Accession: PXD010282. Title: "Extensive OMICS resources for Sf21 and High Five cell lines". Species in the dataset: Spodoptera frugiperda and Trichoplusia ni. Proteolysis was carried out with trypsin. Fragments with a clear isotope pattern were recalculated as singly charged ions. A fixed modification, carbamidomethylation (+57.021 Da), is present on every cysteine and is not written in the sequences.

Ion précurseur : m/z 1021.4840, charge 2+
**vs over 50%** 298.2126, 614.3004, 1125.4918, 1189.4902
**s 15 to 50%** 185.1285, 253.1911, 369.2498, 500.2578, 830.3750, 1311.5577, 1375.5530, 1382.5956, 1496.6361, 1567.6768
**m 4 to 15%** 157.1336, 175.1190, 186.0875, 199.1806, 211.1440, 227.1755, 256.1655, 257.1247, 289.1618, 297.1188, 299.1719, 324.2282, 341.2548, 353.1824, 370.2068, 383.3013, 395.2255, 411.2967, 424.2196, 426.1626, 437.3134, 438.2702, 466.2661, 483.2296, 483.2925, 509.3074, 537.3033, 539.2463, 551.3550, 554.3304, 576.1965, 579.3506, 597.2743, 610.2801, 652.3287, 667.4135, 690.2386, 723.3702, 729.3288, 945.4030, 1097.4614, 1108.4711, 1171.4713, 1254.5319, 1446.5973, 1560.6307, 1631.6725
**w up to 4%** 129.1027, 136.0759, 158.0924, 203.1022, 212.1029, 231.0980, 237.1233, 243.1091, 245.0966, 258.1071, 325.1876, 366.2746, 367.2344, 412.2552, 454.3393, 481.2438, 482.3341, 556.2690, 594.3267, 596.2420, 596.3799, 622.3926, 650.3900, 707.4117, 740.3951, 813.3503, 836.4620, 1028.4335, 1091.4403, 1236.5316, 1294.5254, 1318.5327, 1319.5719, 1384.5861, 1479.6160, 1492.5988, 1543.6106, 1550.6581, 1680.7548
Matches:
- LAILANAGEPM(+15.99)DTDNPNNR [confident]
Mods: oxidation on M11 | Chemical formula: C83H136N26O32S | Monoisotopic mass: 2040.9535 Da | Precursor mass error: -0.0 ppm | Share of listed intensity explained: 78% | Backbone bonds with an ion: 15 of 18 | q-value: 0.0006 | Observed mass: 2040.953 Da
Labelled peaks:
157.1336 a_2+
158.0924 y_1-NH3+
175.1190 y_1+
185.1285 b_2+
186.0875 internal AN
199.1806 internal IL-CO
212.1029 internal NP
227.1755 internal IL
243.1091 internal NAG
245.0966 internal PM(+15.99)
257.1247 internal ANA
258.1071 internal AGE
289.1618 y_2+
298.2126 b_3+
299.1719 internal LAN
369.2498 internal AILA
370.2068 internal LANA
383.3013 a_4+
411.2967 b_4+
412.2552 internal ILAN
454.3393 a_5+
482.3341 b_5+
483.2296 y_4-NH3+
500.2578 y_4+
576.1965 internal PM(+15.99)DTD
579.3506 b_6-NH3+
596.3799 b_6+
597.2743 y_5-NH3+
614.3004 y_5+
650.3900 b_7-NH3+
667.4135 b_7+
690.2386 internal PM(+15.99)DTDN
707.4117 b_8-NH3+
729.3288 y_6+
813.3503 y_7-NH3+
830.3750 y_7+
945.4030 y_8+
1028.4335 y_9-CH4SO+
1125.4918 y_10-CH4SO+
1171.4713 y_10-H2O+
1189.4902 y_10+
1254.5319 y_11-CH4SO+
1311.5577 y_12-CH4SO+
1318.5327 y_11+
1375.5530 y_12+
1382.5956 y_13-CH4SO+
1446.5973 y_13+
1496.6361 y_14-CH4SO+
1543.6106 y_14-NH3+
1560.6307 y_14+
1567.6768 y_15-CH4SO+
1631.6725 y_15+
1680.7548 y_16-CH4SO+